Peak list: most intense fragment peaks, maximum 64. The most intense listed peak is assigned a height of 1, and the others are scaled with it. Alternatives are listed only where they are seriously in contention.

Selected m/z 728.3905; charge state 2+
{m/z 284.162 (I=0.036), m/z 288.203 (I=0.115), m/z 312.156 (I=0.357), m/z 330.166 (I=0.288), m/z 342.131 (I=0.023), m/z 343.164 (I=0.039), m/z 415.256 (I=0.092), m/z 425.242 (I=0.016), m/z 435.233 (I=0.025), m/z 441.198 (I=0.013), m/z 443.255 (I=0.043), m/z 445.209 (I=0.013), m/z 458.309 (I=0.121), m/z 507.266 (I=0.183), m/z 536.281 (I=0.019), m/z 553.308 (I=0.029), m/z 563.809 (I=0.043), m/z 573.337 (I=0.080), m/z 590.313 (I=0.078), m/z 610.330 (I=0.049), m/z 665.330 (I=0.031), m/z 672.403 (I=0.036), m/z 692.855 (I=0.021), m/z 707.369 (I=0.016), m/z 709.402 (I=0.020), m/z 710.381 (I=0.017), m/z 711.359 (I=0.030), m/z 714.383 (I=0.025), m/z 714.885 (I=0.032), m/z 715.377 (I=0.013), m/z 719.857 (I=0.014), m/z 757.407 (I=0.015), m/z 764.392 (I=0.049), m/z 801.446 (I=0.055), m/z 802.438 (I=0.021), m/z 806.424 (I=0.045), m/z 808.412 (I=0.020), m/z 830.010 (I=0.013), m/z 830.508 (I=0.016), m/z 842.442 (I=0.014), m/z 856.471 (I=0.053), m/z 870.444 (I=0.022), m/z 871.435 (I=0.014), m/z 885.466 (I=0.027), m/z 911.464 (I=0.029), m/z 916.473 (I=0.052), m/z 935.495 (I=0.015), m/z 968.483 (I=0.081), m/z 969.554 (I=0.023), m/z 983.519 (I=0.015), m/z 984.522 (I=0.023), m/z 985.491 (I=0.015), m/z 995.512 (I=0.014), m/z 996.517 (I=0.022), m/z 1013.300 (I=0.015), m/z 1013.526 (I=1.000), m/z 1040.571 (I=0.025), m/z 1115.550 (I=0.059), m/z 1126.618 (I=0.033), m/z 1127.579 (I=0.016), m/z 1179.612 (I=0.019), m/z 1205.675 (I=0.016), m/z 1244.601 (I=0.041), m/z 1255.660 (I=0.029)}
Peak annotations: 288.20 (y2), 458.31 (y4), 573.34 (y5), 672.40 (y6), 801.45 (y7), 916.47 (y8), 1013.53 (y9), 507.27 (y9^2), 1126.62 (y10), 563.81 (y10^2), 1255.66 (y11), 330.17 (b3), 443.26 (b4), 995.51 (y9-18), 312.16 (b3-18), 425.24 (b4-18), 415.26 (a4), 342.13 (int. PDE), 441.20 (int. PDEV)
Assignment: LSEIPDEVN[Deamidated]GLLR, 99%
Modified residues: deamidation on N9
Precursor mass error: +3.3 ppm
Matched intensity: 68%
Protein match: Response regulator (MXAN_2050, Q1DAP4)
Residues: 262-274
Species: Myxococcus xanthus
Neutral mass: 1454.766 Da

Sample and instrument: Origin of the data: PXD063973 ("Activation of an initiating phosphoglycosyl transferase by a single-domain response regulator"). Material from Myxococcus xanthus DK 1622 was analysed. Conditions of this sample: strain: DK1622 background; material: cells. The peptides come from proteins digested with trypsin. MS/MS on Orbitrap Exploris 480, fragmentation by HCD.